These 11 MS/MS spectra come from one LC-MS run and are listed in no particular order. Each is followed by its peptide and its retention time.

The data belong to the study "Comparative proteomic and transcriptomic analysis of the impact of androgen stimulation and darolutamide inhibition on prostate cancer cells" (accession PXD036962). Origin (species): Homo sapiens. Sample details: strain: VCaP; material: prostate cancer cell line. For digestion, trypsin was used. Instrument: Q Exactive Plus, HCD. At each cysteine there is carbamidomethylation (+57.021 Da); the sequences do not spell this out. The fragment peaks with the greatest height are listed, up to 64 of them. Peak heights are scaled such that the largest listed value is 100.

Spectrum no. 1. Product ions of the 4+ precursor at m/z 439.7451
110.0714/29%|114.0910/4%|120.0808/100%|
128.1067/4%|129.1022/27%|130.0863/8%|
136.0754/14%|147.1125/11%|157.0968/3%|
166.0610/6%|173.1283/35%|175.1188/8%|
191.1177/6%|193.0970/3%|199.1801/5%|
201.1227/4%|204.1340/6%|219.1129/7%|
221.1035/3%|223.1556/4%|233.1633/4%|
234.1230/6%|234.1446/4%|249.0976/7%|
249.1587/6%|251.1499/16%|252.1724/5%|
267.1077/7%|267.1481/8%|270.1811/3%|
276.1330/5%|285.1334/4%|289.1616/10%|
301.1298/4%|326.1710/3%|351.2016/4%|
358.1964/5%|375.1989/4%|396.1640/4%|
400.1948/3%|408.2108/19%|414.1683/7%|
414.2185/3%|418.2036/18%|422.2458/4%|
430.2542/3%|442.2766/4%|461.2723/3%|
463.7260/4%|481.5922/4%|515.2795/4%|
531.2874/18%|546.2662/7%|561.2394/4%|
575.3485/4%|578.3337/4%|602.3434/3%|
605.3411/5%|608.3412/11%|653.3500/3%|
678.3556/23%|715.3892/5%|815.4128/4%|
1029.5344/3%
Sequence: SILHYIADKHNLFGK
Confidence in the match: very high, 99%
Assignments:
110.0714,imm H
120.0808,imm F
129.1022,y1-H2O
130.0863,y1-NH3
136.0754,imm Y
147.1125,y1
173.1283,a2
201.1227,b2
204.1340,y2
223.1556,int LH-CO
251.1499,int LH
301.1298,int HY
351.2016,y3
358.1964,y6^2
375.1989,int NLF
422.2458,y7^2
481.5922,y12^3
515.2795,y9^2
578.3337,y5
653.3500,y11^2
715.3892,y6
1029.5344,y9
Elution time: 58.9 minutes

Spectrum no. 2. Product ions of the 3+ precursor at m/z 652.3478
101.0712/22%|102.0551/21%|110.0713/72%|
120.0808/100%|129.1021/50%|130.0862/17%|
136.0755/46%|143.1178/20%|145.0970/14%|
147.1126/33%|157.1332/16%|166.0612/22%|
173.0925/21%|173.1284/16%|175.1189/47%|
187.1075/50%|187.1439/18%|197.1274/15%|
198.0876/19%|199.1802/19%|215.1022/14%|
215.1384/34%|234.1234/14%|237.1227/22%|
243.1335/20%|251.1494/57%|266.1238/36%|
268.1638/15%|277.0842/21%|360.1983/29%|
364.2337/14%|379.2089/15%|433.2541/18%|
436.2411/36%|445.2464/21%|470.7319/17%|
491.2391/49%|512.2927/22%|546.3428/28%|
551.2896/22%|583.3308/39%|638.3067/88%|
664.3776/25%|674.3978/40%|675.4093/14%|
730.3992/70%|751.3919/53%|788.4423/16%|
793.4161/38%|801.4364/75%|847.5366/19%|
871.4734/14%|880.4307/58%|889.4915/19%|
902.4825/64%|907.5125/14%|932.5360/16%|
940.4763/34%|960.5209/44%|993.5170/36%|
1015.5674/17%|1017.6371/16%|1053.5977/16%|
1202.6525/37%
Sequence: GAHLTALEM(+15.99)LTAFASHIR
Confidence in the match: very high, 99%
Assignments:
101.0712,a2
102.0551,imm E
110.0713,imm H
120.0808,imm F
175.1189,y1
266.1238,b3
379.2089,b4
470.7319,b9^2
512.2927,y4
551.2896,b6
583.3308,y5
664.3776,b7
730.3992,y6
793.4161,b8
801.4364,y7
902.4825,y8
1015.5674,y9
Elution time: 84.3 minutes

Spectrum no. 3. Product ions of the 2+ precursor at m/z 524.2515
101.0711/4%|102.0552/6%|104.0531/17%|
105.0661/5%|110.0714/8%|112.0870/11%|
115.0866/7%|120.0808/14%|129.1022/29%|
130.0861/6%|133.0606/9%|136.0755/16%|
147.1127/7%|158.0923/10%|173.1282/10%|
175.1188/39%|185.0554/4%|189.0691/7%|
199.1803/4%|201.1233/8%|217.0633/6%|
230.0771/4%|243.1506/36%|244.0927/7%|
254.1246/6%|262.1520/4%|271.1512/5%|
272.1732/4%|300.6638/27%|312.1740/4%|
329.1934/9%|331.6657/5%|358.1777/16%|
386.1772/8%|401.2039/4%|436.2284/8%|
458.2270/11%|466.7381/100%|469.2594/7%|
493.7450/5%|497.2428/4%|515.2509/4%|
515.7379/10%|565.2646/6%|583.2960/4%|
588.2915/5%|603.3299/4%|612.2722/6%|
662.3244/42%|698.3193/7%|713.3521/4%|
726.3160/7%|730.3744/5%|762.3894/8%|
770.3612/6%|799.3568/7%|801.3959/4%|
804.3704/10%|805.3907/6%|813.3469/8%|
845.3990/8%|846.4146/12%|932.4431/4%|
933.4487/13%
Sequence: DNRPENFR
Confidence in the match: very high, 99%
Assignments:
102.0552,imm E
112.0870,imm R-NH3
120.0808,imm F
158.0923,y1-NH3
175.1188,y1
230.0771,b2
244.0927,int EN
271.1512,int NR
331.6657,y5^2
386.1772,b3
401.2039,y6-NH3^2
436.2284,y3
458.2270,y7-NH3^2
466.7381,y7^2
497.2428,int NRPE
515.2509,prec-H2O^2
515.7379,prec-NH3^2
612.2722,b5
662.3244,y5
698.3193,a6
726.3160,b6
801.3959,y6-NH3
Elution time: 23.4 minutes

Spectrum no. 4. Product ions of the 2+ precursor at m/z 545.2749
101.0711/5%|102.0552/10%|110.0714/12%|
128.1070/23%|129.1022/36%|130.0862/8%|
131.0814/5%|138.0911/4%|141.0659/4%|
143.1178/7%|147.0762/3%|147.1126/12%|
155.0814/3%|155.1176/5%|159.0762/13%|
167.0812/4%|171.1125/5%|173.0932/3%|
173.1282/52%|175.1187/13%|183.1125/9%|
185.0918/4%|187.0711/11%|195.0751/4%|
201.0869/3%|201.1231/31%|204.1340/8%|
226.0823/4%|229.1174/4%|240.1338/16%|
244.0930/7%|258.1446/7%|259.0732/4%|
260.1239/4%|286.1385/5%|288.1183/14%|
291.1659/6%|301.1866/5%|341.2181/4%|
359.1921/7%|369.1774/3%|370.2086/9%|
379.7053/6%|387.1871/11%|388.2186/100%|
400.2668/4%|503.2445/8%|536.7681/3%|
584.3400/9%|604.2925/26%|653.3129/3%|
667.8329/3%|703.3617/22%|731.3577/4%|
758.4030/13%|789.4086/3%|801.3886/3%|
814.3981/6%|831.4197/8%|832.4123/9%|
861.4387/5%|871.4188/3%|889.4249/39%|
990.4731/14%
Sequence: VTGEVTDPSGK
Confidence in the match: very high, 99%
Assignments:
102.0552,imm E
129.1022,y1-H2O
130.0862,y1-NH3
131.0814,int TG-CO
141.0659,int TG-H2O
147.1126,y1
159.0762,int TG
167.0812,int PS-H2O
173.1282,a2
183.1125,b2-H2O
185.0918,int PS
187.0711,int GE
201.1231,b2
204.1340,y2
229.1174,int EV
240.1338,b3-H2O
258.1446,b3
286.1385,int GEV
288.1183,int TGE
291.1659,y3
359.1921,a4
369.1774,b4-H2O
370.2086,y4-H2O
387.1871,b4
388.2186,y4
503.2445,y5
604.2925,y6
703.3617,y7
814.3981,y8-H2O
871.4188,y9-H2O
889.4249,y9
990.4731,y10
Elution time: 23.9 minutes

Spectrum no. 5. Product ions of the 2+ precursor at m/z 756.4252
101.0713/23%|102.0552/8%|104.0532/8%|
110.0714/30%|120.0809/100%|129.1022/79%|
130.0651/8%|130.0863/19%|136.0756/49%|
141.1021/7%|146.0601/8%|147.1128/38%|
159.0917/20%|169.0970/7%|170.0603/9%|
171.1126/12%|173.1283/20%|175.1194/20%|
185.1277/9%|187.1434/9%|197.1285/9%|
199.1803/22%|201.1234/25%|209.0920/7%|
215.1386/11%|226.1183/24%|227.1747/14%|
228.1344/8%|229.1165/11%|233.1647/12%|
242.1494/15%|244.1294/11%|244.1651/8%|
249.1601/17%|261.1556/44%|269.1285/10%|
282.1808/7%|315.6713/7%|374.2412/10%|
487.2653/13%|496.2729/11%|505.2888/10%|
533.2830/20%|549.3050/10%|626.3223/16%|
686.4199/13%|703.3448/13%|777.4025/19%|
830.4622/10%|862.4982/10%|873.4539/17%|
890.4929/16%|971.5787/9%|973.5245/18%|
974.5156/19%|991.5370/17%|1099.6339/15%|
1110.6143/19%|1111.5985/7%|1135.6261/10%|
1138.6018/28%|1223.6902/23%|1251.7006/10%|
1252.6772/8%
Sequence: RYNVPFLTFINK
Confidence in the match: very high, 99%
Assignments:
120.0809,imm F
129.1022,y1-H2O
130.0863,y1-NH3
136.0756,imm Y
147.1128,y1
187.1434,int LT-CO
197.1285,int VP
215.1386,int LT
228.1344,int IN
244.1294,y2-NH3
261.1556,y2
374.2412,y3
487.2653,b8-H2O^2
496.2729,b8^2
505.2888,a4
533.2830,b4
777.4025,b6
862.4982,a7
873.4539,b7-NH3
890.4929,b7
973.5245,b8-H2O
974.5156,b8-NH3
991.5370,b8
1110.6143,a9
1138.6018,b9
1223.6902,a10
1251.7006,b10
Elution time: 78.7 minutes

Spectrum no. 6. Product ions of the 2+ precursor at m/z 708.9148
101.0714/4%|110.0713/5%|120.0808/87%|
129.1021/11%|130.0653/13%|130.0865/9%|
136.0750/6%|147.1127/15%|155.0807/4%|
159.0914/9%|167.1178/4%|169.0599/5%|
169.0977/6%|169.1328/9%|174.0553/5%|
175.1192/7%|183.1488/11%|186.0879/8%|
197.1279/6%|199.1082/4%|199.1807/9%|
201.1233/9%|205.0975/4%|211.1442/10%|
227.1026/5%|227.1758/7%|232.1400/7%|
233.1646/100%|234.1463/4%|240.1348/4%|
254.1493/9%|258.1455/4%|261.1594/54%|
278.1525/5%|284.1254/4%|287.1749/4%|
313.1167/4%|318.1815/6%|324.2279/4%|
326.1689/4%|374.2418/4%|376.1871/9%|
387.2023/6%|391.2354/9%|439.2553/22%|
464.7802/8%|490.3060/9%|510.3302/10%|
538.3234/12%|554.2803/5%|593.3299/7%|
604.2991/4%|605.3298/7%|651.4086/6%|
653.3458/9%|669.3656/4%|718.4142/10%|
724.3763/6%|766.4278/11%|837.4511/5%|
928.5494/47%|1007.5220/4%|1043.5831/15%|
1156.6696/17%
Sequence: IFLDPLLDVLMK
Confidence in the match: very high, 99%
Assignments:
120.0808,imm F
129.1021,y1-H2O
130.0865,y1-NH3
147.1127,y1
183.1488,int PL-CO
199.1807,int LL-CO
211.1442,int PL
227.1758,int LL
233.1646,a2
261.1594,b2
278.1525,y2
324.2279,int PLL
326.1689,int LDP
374.2418,b3
376.1871,int FLD
391.2354,y3
439.2553,int LDPL
464.7802,y8^2
490.3060,y4
538.3234,int PLLDV
605.3298,y5
651.4086,int PLLDVL
718.4142,y6
928.5494,y8
1043.5831,y9
1156.6696,y10
Elution time: 112.3 minutes

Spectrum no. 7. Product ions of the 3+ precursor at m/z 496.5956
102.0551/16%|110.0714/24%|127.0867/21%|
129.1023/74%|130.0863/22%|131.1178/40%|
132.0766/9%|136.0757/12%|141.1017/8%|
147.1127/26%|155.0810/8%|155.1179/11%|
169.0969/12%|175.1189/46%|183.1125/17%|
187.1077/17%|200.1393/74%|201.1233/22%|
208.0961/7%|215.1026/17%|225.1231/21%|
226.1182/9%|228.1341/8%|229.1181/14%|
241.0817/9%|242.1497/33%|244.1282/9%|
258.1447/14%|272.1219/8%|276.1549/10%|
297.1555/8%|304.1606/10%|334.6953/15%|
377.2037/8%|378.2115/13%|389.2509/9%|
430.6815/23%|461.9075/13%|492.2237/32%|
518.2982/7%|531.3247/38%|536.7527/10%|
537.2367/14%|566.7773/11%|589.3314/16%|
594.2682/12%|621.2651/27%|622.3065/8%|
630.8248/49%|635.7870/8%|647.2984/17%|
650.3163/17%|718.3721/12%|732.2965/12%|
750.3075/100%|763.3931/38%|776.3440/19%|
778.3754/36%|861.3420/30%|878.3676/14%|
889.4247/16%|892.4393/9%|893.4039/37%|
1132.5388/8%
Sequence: NIKDKLENEQEK
Confidence in the match: very high, 99%
Assignments:
102.0551,imm E
129.1023,y1-H2O
130.0863,y1-NH3
147.1127,y1
200.1393,a2
228.1341,b2
258.1447,y2-H2O
276.1549,y2
566.7773,y9^2
622.3065,y10-NH3^2
630.8248,y10^2
647.2984,y5
776.3440,y6
889.4247,y7
1132.5388,y9
Likely also present: LQEEGMER (2+), giving y1 175.1189, b2 242.1497, y2 304.1606, y4 492.2237, y5 621.2651, y6 750.3075, y7 878.3676
Elution time: 25.9 minutes

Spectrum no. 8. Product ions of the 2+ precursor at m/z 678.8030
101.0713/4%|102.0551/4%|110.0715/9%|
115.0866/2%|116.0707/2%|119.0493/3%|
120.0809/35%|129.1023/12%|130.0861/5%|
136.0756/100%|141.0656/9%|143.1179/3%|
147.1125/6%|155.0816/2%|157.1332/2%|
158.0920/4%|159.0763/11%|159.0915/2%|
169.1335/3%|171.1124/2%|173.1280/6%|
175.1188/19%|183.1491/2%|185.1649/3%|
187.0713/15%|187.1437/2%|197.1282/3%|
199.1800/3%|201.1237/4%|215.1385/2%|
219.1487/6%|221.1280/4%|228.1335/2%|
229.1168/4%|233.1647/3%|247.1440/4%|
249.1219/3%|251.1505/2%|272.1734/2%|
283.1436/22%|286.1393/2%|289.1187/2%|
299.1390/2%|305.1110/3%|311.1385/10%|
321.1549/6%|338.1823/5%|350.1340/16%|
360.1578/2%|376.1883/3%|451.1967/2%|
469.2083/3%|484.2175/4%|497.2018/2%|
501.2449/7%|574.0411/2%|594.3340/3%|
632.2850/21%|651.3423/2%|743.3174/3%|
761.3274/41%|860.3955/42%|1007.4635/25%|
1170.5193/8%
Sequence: GEYFVEMYYR
Confidence in the match: very high, 99%
Assignments:
102.0551,imm E
120.0809,imm F
136.0756,imm Y
158.0920,y1-NH3
159.0763,a2
175.1188,y1
187.0713,b2
201.1237,int VE-CO
219.1487,int FV-CO
229.1168,int VE
247.1440,int FV
283.1436,int YF-CO
311.1385,int YF
321.1549,y2-NH3
338.1823,y2
350.1340,b3
360.1578,int VEM
376.1883,int FVE
469.2083,a4
484.2175,y3-NH3
497.2018,b4
501.2449,y3
632.2850,y4
743.3174,y5-H2O
761.3274,y5
860.3955,y6
1007.4635,y7
1170.5193,y8
Elution time: 67.5 minutes

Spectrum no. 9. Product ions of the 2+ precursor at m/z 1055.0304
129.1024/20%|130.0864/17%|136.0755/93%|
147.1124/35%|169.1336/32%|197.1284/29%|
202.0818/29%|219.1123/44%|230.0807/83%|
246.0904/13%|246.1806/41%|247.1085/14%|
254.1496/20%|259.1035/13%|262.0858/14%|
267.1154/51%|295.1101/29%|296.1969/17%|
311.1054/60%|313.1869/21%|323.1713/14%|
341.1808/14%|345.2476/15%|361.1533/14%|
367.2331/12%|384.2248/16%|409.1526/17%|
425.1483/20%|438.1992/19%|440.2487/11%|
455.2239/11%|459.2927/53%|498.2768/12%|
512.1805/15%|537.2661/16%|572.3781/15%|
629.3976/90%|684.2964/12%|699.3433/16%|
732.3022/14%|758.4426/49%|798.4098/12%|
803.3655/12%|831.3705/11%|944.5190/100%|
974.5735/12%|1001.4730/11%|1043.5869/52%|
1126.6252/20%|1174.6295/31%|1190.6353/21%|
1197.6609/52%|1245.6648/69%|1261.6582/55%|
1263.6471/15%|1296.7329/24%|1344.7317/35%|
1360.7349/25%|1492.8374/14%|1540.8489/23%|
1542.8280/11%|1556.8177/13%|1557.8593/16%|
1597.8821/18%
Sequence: YM(+15.99)NSGPVVAMVWEGLNVVK
Confidence in the match: very high, 99%
Assignments:
129.1024,y1-H2O
130.0864,y1-NH3
136.0755,imm Y
147.1124,y1
169.1336,int PV-CO
197.1284,int PV
202.0818,int NS
246.1806,y2
247.1085,b2-CH4SO
254.1496,int GPV
259.1035,int NSG
262.0858,int M(+15.99)N
296.1969,int PVV
311.1054,b2
313.1869,int NVV
341.1808,int SGPV
345.2476,y3
361.1533,b3-CH4SO
367.2331,int PVVA
384.2248,int GLNV
425.1483,b3
459.2927,y4
498.2768,int PVVAM
512.1805,b4
572.3781,y5
629.3976,y6
758.4426,y7
944.5190,y8
1043.5869,y9
1174.6295,y10
1245.6648,y11
1344.7317,y12
1540.8489,y14
1597.8821,y15
Elution time: 105.0 minutes

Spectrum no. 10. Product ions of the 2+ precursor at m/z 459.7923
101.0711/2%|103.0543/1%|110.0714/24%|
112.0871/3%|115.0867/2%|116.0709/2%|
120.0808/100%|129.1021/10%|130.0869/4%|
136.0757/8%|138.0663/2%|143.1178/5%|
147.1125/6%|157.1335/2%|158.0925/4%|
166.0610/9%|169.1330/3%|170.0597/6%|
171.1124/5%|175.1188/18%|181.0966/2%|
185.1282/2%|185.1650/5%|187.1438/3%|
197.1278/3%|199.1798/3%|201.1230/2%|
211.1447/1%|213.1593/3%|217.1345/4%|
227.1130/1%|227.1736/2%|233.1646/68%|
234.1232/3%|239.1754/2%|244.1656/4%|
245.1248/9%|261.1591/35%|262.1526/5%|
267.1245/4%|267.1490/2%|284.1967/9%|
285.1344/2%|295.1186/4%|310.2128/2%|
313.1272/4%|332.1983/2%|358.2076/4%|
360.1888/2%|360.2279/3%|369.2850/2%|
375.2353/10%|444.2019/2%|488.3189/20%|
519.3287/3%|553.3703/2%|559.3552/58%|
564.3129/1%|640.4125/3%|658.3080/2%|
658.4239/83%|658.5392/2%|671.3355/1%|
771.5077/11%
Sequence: FLVALISR
Confidence in the match: very high, 99%
Assignments:
112.0871,imm R-NH3
120.0808,imm F
143.1178,int VA-CO
157.1335,int AL-CO
158.0925,y1-NH3
171.1124,int VA
175.1188,y1
185.1282,int AL
185.1650,int LV-CO
199.1798,int LI-CO
201.1230,int IS
213.1593,int LV
227.1736,int LI
233.1646,a2
245.1248,y2-NH3
261.1591,b2
262.1526,y2
284.1967,int LVA
358.2076,y3-NH3
360.2279,b3
375.2353,y3
488.3189,y4
559.3552,y5
640.4125,y6-H2O
658.4239,y6
771.5077,y7
Elution time: 72.7 minutes

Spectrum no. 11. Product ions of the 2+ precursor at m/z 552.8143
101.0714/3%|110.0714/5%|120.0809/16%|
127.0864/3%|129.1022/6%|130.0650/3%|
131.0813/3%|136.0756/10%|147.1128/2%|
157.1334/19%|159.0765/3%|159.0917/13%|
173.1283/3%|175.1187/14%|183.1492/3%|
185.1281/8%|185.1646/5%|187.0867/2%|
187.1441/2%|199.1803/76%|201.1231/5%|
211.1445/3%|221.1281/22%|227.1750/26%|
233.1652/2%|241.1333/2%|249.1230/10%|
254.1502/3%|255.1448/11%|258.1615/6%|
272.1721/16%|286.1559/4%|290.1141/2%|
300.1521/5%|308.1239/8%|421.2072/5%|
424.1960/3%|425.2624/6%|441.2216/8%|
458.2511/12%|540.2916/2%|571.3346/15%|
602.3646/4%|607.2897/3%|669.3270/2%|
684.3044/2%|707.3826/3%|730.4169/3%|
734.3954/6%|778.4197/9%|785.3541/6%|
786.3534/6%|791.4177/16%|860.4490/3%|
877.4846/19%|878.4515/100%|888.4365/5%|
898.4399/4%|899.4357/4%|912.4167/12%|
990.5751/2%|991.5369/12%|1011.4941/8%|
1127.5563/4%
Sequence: LLSGYLWPR
Confidence in the match: very high, 99%
Assignments:
136.0756,imm Y
159.0917,imm W
173.1283,int LS-CO
175.1187,y1
199.1803,a2
201.1231,int LS
227.1750,b2
255.1448,y2-NH3
272.1721,y2
290.1141,int SGY-H2O
308.1239,int SGY
421.2072,int LSGY
441.2216,y3-NH3
458.2511,y3
571.3346,y4
734.3954,y5
791.4177,y6
860.4490,y7-H2O
878.4515,y7
991.5369,y8
Likely also present: TFLVWVNEEDHLR (3+), giving b2 249.1230, y3 425.2624, y4 540.2916, y5 669.3270, y7 912.4167
Elution time: 73.4 minutes